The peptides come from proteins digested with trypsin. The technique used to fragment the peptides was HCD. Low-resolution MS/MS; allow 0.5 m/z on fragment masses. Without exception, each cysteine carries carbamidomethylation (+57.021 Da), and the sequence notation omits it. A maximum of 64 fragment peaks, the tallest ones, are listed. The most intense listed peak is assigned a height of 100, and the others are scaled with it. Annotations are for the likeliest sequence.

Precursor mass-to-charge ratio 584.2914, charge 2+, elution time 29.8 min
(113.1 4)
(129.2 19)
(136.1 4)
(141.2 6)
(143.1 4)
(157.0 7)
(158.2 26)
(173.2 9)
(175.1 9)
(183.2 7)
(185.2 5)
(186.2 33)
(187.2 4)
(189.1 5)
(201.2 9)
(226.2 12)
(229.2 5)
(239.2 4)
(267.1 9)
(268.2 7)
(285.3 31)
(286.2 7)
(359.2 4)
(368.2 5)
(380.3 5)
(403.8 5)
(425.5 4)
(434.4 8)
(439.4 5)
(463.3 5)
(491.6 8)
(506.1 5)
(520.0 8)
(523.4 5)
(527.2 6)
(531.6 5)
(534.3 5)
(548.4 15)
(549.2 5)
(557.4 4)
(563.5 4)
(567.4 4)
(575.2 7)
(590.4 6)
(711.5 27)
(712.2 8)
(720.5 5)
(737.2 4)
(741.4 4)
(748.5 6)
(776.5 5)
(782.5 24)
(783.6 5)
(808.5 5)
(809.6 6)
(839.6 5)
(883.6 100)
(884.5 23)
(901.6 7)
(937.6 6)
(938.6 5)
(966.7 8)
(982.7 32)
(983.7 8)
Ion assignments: 175.1 = y1 | 434.4 = y4 | 548.4 = y5 | 711.5 = y6 | 782.5 = y7 | 883.6 = y8 | 982.7 = y9 | 186.2 = b2 | 285.3 = b3 | 439.4 = b5-18 | 158.2 = a2 or y1-17 | 136.1 = Imm-Y | 549.2 = y5 13C | 783.6 = y7 13C | 884.5 = y8 13C | 983.7 = y9 13C
Candidate: NAVTAYNTTGR
Estimated probability: 99%
Precursor mass error: +0.2 ppm
Intensity explained: 55%
Bonds covered: 7 of 10
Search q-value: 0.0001
Protein's organism: Deinococcus radiodurans
Precursor neutral mass: 1166.568 Da
Order not fixed by the main ion series: N1-A2, T8-G10